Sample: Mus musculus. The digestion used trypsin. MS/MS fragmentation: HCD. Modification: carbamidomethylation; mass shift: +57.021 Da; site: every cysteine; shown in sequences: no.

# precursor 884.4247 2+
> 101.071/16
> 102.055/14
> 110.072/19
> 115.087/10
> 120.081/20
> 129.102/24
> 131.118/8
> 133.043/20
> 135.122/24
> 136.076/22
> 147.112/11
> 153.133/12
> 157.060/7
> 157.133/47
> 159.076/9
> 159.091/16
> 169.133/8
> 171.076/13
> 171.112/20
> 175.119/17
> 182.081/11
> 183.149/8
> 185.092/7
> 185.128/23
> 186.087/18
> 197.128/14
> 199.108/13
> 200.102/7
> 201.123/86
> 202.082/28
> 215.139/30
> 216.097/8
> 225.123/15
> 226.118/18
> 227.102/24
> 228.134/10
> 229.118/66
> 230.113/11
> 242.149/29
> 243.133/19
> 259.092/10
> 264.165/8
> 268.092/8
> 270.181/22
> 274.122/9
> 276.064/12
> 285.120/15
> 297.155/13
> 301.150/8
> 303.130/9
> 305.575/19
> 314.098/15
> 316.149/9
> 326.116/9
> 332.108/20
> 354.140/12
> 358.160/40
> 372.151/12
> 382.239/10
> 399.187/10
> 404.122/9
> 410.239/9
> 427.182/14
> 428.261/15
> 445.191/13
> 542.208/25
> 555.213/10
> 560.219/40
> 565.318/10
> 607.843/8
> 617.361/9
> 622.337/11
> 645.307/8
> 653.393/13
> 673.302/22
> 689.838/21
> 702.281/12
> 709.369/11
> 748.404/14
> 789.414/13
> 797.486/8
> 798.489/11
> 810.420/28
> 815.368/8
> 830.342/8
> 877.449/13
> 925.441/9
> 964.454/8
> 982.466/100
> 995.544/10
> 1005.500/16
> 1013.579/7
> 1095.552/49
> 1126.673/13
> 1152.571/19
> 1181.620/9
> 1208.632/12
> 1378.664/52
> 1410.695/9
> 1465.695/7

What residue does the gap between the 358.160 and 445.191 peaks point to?
Gap: 87.031 | Match: serine (S) | Residue mass: 87.032

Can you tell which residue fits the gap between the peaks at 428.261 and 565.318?
A residue mass of 137.059, that of histidine (H), matches the observed gap of 137.057.

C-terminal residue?
K, lysine.

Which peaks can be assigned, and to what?
153.133 → y1
428.261 → y3
565.318 → y4
622.337 → y5
709.369 → y6
810.420 → y7
925.441 → y8
982.466 → y9
1095.552 → y10
1208.632 → y11
1410.695 → y13
229.118 → b2
358.160 → b3
445.191 → b4
560.219 → b5
673.302 → b6
135.122 → y1-H2O
264.165 → y2-NH3
964.454 → y9-H2O
427.182 → b4-H2O
542.208 → b5-H2O
201.123 → a2
645.307 → a6
314.098 → internal ESD-H2O
316.149 → internal SDI
332.108 → internal ESD
101.071 → imm Q
102.055 → imm E
110.072 → imm H
120.081 → imm F

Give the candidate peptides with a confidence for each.
DLESDIIGDTSGHFQK[+6.0201]
Certainty: 99%

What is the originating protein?
Annexin A6 (Anxa6, P14824), residues 141 to 156; it is shared, with other genes numbering 1.

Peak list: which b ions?
b2, b3, b4, b5 and b6.